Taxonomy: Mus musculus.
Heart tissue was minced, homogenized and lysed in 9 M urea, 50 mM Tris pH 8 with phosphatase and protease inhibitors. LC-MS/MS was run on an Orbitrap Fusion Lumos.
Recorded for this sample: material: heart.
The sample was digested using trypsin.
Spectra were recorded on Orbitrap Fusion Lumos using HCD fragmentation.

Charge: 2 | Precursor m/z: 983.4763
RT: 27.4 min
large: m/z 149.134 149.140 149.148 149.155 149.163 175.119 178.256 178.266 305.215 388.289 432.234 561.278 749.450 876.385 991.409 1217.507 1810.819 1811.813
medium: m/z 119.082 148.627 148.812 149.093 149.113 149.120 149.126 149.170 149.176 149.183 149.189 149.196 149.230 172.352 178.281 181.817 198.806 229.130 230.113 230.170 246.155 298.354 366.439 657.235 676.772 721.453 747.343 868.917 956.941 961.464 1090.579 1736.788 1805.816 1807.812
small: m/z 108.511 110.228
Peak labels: y1 +R = 175.119, y2 +A = 246.155, y3 +W = 432.234, y4 +E = 561.278, y6 +AD = 747.343, y7 +E = 876.385, y8 +D = 991.409, y10 +PE = 1217.507, y12²⁺ +SK[TMTpro] = 868.917, b2 +TQ = 230.113, b4 +SK[TMTpro] = 749.450, b7 +PED = 1090.579, y2-NH3 = 229.130, a4 = 721.453, internal PEDEAD = 657.235, whole tag = 305.215
Top candidate: TQSK[TMTpro]PEDEADEWAR
Confidence in the match: high
Chemical formula: C77[13C]7H129N21[15N]2O31 | Mass error: -1.0 ppm | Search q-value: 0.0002 | From protein: LIM domain-binding protein 3 (Ldb3, Q9JKS4) | Residues: 249-262 | Protein's organism: Mus musculus | Precursor neutral mass: 1964.938 Da | Order taken from the database: T1-Q2, S3-K4, P5-E6, A9-D10